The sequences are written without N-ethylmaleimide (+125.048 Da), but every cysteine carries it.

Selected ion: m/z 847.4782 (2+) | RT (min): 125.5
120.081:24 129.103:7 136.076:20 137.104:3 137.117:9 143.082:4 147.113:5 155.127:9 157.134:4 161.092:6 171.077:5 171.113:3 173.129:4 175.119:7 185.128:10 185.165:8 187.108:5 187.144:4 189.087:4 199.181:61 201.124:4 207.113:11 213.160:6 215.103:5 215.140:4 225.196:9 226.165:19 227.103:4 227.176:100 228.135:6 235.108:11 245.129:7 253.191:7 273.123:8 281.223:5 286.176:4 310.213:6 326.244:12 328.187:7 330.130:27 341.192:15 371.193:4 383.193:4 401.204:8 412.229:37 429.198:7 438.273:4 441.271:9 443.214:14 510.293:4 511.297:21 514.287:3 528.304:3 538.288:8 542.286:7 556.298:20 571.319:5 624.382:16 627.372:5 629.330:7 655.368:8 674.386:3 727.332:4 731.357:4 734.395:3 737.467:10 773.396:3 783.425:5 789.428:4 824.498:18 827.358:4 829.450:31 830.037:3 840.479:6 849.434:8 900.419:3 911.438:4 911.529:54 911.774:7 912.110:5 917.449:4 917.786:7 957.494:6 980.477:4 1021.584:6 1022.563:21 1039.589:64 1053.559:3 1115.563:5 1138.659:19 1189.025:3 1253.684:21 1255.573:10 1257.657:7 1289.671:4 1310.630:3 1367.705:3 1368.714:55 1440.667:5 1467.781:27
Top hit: LLVDDVQSSLLVADAK[Label:13C(6)15N(2)], 0.99
Mods: a heavy SILAC label on K16; Molecular formula: C68[13C]6H128N16[15N]2O26; Matched intensity: 67%; Backbone bonds with an ion: 14 of 15; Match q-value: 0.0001; Observed mass: 1692.942 Da
Peaks accounted for: 227.18 (b2), 1039.59 (y10), 199.18 (a2), 1368.71 (y13), 911.53 (y9), 412.23 (y4), 1467.78 (y14), 330.13 (internal VDD), 1022.56 (y10-17), 511.30 (y5), 1253.68 (y12), 556.30 (b5), 1138.66 (y11), 226.17 (y2), 824.50 (y8), 624.38 (y6), 341.19 (y3), 443.21 (internal LVDD), 326.24 (b3), 737.47 (y7), 155.13 (y1), 441.27 (b4), 137.12 (y1-18), 538.29 (b5-18), 185.17 (internal LV-28), 655.37 (b6), 429.20 (internal VDDV), 328.19 (internal LVD), 213.16 (internal LV), 957.49 (b9), 228.14 (internal VQ), 1021.58 (y10-18), 187.11 (internal VD-28), 627.37 (a6), 215.10 (internal VD), 783.43 (b7), 173.13 (internal SL-28), 201.12 (internal SL), 171.11 (internal VA), 528.30 (a5), 734.40 (y14^2+)

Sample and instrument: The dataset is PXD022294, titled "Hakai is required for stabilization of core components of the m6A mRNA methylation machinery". In terms of species, the sample is from Drosophila melanogaster. Sample conditions: strain: S2R+; material: cells; silac mix: Hakai knockdown (heavy) vs lacZ control knockdown (light), forward. enzyme=trypsin. The instrument was Q Exactive Plus, and the fragmentation method was HCD.